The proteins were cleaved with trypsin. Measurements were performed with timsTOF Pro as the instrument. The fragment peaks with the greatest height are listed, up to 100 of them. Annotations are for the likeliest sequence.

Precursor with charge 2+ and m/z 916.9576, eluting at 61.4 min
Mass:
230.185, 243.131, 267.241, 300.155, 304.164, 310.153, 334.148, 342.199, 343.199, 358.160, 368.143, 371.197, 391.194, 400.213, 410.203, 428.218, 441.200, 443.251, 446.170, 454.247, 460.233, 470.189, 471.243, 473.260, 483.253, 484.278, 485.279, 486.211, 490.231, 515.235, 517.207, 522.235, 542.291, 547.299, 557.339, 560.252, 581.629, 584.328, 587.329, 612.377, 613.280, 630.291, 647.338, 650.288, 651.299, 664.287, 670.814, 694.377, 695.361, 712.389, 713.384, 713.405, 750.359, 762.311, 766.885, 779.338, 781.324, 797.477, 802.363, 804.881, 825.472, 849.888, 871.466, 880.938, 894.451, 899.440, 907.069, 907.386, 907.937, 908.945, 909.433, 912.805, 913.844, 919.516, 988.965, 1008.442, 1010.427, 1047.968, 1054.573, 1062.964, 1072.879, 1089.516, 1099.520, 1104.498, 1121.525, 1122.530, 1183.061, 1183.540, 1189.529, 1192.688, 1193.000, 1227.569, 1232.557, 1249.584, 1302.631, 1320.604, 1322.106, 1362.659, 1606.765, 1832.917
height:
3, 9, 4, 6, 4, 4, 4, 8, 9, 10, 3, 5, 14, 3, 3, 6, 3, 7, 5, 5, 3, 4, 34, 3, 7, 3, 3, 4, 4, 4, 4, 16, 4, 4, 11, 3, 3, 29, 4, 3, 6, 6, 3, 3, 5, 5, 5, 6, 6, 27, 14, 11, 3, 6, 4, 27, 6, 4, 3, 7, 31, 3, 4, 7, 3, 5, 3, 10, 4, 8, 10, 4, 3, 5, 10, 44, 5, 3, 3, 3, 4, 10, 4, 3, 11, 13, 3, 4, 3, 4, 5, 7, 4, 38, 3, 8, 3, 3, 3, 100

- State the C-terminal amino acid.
  Residue: arginine (R).

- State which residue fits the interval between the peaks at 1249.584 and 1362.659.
  For a gap of 113.075, the match is leucine or isoleucine (L/I), with residue mass 113.084.

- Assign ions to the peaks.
  304.164 (y2 +ER) | 391.194 (y3 +S) | 522.235 (y4 +M) | 650.288 (y5 +Q) | 779.338 (y6 +E) | 907.386 (y7 +Q) | 1008.442 (y8 +T) | 1121.525 (y9 +L) | 1249.584 (y10 +Q) | 1362.659 (y11 +I) | 1606.765 (y13 +DE) | 342.199 (b3 +LID) | 471.243 (b4 +E) | 584.328 (b5 +I) | 712.389 (b6 +Q) | 825.472 (b7 +L) | 1054.573 (b9 +TQ) | 762.311 (y6-NH3) | 1104.498 (y9-NH3) | 1232.557 (y10-NH3) | 694.377 (b6-H2O) | 695.361 (b6-NH3) | 443.251 (a4) | 797.477 (a7) | 907.937 (precursor-H2O²⁺) | 1832.917 (precursor) | 343.199 (int. QLT) | 358.160 (int. IDE) | 484.278 (int. EIQL) | 517.207 (int. QEQM) | 1122.530 (y9 M+1)

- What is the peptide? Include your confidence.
  LIDEIQLTQEQMSER, probability 99%

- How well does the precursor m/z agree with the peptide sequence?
  +1.1 ppm, based on a calculated m/z of 916.9566.

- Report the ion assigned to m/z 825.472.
  The signal at m/z 825.472 corresponds to b7, namely the first 7 residues (LIDEIQL), charge 1+.